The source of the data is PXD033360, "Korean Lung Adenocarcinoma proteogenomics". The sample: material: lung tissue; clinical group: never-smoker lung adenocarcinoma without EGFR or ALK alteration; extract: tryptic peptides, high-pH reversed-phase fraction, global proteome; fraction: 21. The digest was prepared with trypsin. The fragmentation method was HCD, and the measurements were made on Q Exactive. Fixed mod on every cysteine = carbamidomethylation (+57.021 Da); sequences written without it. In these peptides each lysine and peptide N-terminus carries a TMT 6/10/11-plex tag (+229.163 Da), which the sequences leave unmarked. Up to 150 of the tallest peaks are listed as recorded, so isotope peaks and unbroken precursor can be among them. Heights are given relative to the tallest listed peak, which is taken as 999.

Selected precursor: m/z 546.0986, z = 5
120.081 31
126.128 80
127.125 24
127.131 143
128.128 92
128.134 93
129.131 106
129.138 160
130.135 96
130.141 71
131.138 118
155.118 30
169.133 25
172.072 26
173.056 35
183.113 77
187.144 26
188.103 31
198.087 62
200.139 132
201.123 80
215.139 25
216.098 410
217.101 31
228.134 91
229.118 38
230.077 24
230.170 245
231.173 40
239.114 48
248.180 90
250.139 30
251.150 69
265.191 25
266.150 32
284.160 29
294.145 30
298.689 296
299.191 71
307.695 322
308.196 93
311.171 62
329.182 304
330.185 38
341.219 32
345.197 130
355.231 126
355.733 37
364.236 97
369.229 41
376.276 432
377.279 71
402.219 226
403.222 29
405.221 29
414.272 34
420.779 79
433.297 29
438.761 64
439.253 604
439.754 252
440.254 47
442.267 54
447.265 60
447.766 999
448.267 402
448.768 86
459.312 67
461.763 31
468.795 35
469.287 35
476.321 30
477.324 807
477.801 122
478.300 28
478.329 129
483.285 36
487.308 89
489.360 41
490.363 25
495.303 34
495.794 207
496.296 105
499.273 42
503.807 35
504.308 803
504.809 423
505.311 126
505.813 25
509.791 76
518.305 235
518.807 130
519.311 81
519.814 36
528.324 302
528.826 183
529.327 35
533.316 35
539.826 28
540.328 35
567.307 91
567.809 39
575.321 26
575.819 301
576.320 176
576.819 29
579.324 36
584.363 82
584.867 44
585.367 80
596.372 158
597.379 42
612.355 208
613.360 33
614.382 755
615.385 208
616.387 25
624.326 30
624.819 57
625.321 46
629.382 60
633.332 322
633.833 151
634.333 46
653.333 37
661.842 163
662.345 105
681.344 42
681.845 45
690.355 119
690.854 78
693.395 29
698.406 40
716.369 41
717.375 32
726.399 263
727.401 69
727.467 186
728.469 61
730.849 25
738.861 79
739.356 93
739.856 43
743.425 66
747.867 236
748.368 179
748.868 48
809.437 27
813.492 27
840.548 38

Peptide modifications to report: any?
Yes (oxidation on M6).

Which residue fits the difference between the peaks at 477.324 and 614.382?
That is a gap of 137.058, so it matches histidine (H) (residue mass 137.059).

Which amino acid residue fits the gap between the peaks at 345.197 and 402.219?
Subtraction gives 57.022, which matches the residue mass of glycine (G) (57.021).

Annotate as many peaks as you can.
126.128 -> tag reporter; 127.125 -> tag reporter; 127.131 -> tag reporter; 128.128 -> tag reporter; 128.134 -> tag reporter; 129.131 -> tag reporter; 129.138 -> tag reporter; 130.135 -> tag reporter; 130.141 -> tag reporter; 131.138 -> tag reporter; 230.077 -> internal-DGG; 230.170 -> whole tag; 231.173 -> whole tag 13C; 298.689 -> y3-H2O(2+); 299.191 -> y3-H2O(2+) 13C; 307.695 -> y3(2+); 308.196 -> y3(2+) 13C; 311.171 -> internal-LTN-H2O; 329.182 -> internal-LTN; 330.185 -> internal-LTN 13C; 341.219 -> internal-NLI; 345.197 -> b1; 355.231 -> y4-H2O(2+); 355.733 -> y4-H2O(2+) 13C; 364.236 -> y4(2+); 376.276 -> y1; 377.279 -> y1 13C; 402.219 -> b2; 403.222 -> b2 13C; 420.779 -> y5(2+); 442.267 -> internal-LTNL; 459.312 -> y2-H2O; 468.795 -> y6-H2O(2+); 469.287 -> y6-NH3(2+); 477.324 -> y2; 477.801 -> y6(2+); 478.300 -> y6(2+) 13C; 478.329 -> y2 13C; 499.273 -> b3; 528.324 -> y7(2+); 528.826 -> y7(2+) 13C; 529.327 -> y7(2+) 13C2; 584.363 -> a4; 596.372 -> y3-H2O; 597.379 -> y3-H2O 13C; 612.355 -> b4; 613.360 -> b4 13C; 614.382 -> y3; 615.385 -> y3 13C; 616.387 -> y3 13C2; 698.406 -> a5; 726.399 -> b5; 727.401 -> b5 13C; 727.467 -> y4; 728.469 -> y4 13C; 809.437 -> b6-CH4SO; 840.548 -> y5

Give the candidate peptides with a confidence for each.
1. DGPLNM[Oxidation]ILDDGGDLTNLIHTK (confidence 90%)

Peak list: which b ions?
b1, b2, b3, b4 and b5.

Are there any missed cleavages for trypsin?
No.

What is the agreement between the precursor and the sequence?
That is an error of +7.5 ppm, since the calculated m/z is 546.0945.